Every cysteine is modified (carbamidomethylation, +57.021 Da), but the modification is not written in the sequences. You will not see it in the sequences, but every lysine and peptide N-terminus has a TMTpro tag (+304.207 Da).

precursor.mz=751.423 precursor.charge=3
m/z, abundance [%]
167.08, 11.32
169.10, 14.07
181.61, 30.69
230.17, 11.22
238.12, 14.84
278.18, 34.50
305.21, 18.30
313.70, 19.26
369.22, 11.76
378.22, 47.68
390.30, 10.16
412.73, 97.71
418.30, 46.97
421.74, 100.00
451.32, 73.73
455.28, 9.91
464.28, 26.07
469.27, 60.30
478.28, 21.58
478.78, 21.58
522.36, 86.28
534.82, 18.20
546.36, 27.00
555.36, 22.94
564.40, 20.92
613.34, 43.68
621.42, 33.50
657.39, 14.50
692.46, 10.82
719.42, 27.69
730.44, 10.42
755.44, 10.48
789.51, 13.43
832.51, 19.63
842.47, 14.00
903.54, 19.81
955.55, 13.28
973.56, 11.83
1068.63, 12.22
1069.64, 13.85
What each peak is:
| m/z | ion |
|---|---|
| 451.32 | y1 |
| 522.36 | y2 |
| 621.42 | y3 |
| 692.46 | y4 |
| 789.51 | y5 |
| 418.30 | b1 |
| 555.36 | b2 |
| 278.18 | b2²⁺ |
| 313.70 | b3²⁺ |
| 755.44 | b4 |
| 378.22 | b4²⁺ |
| 842.47 | b5 |
| 421.74 | b5²⁺ |
| 955.55 | b6 |
| 478.28 | b6²⁺ |
| 1068.63 | b7 |
| 534.82 | b7²⁺ |
| 973.56 | y7-H3PO4 |
| 412.73 | b5-H2O²⁺ |
| 469.27 | b6-H2O²⁺ |
| 390.30 | a1 |
| 169.10 | int. PA |
| 305.21 | intact tag |
| 478.78 | b6²⁺+i |
| 1069.64 | b7+i |
Proposed sequence: IHAESLLLDS(ph)PAVAK
Confidence: 99%
Also possible: none
Formula: C86[13C]14H169N20[15N]4O31P | Matched intensity: 73% | Backbone bonds with an ion: 12 of 14 | Source protein: Oxysterol-binding protein-related protein 3 (OSBPL3, Q9H4L5) | Protein positions: 401-415 | Residues the ladder does not order: L8-S10

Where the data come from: Species: Homo sapiens. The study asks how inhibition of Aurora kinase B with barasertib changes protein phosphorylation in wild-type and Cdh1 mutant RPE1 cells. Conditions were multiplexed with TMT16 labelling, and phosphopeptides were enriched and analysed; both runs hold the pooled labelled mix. The proteins had been digested by trypsin. Recorded with HCD fragmentation (instrument: Orbitrap Eclipse).